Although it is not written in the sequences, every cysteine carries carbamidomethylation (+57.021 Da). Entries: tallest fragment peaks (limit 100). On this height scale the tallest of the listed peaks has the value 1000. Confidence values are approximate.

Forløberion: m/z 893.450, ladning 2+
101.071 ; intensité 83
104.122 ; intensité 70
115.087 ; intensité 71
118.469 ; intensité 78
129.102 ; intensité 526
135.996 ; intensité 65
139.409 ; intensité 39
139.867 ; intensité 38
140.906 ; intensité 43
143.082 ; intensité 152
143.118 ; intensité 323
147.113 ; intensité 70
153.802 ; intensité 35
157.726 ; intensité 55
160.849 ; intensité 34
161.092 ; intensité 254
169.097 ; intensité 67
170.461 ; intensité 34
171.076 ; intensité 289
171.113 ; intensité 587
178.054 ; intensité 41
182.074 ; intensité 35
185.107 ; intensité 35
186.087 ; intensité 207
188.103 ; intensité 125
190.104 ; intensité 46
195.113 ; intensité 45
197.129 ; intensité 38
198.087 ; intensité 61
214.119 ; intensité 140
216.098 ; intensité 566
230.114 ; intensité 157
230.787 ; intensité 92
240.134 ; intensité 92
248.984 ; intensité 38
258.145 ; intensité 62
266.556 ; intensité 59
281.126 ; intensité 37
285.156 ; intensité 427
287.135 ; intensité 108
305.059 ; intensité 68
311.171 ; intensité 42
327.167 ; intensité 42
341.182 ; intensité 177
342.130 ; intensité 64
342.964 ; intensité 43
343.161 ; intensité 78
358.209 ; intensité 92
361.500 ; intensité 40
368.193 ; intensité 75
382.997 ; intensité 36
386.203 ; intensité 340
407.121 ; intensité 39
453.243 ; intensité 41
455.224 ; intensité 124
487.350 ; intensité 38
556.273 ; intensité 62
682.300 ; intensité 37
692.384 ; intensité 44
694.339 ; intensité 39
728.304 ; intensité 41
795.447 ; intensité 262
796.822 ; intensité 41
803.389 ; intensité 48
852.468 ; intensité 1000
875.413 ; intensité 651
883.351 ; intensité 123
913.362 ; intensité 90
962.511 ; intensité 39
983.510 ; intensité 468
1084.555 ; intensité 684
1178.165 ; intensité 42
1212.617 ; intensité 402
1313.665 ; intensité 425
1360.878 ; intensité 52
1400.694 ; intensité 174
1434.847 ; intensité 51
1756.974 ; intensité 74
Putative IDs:
- VANTSTQTMGPRPAAAAAA	0.99
Calculated mass: 1784.8839 Da
Share of listed intensity explained: 66%
Backbone bonds with an ion: 10 of 18
Protein match: Polyadenylate-binding protein 1 (Pabpc1, P29341)
What each peak is:
101.07	Q immonium
143.08	y2-18
143.12	a2
161.09	y2
169.10	internal-PA
171.11	b2
186.09	internal-AN
188.10	internal-NT-28
198.09	internal-NT-18
214.12	y3-18
216.10	internal-NT
230.11	internal-TQ
240.13	internal-PAA
285.16	b3
287.14	internal-ANT
311.17	internal-PAAA
358.21	a4
368.19	b4-18
386.20	b4
453.24	internal-PAAAAA
455.22	b5-18
556.27	b6-18
795.45	y9
803.39	b8
852.47	y10
983.51	y11
1084.56	y12
1212.62	y13
1313.67	y14
1400.69	y15

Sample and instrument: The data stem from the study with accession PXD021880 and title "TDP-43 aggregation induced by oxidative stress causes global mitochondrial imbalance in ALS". Source organism: Mus musculus. Proteins were digested with trypsin. Acquisition was done on Q Exactive HF. Peaks come from MaxQuant's processed lists, in which most multiply charged fragments are given as 1+.